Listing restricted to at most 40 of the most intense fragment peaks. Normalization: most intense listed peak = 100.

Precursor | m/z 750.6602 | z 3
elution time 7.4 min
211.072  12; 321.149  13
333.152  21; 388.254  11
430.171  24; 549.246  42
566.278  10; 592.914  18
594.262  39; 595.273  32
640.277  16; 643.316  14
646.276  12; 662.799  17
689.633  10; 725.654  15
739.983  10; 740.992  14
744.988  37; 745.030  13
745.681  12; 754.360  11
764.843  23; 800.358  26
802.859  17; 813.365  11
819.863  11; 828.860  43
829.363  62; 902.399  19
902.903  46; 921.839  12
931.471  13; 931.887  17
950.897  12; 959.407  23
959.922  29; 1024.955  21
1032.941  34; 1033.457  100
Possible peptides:
- GQFNFGAADQHMNWAQQN(+0.98)GK | 35%
- GQFNFGAADQHMN(+0.98)WAQQNGK | 5%
The peaks do not settle the modification site.
Measured neutral mass: 2248.959 Da
Peaks accounted for for the leading candidate: 333.152 b(3); 430.171 b(4)-NH3; 594.262 b(5); 744.988 precursor-NH3+++; 764.843 y(13)++; 800.358 y(14)++; 819.863 y(15)-H2O++; 828.860 y(15)++; 829.363 b(15)-H2O++; 902.399 b(16)++; 950.897 y(17)-NH3++; 959.407 y(17)++; 1032.941 y(18)++

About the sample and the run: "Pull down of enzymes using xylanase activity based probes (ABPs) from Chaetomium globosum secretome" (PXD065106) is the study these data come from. The sample was obtained from Chaetomium globosum. Experimental condition: material: secretome; medium: Mandels medium with 10 g/L arabinoxylan; extract: streptavidin bead pull-down, tryptic digest. The enzyme used for digestion was trypsin. Spectra from timsTOF HT.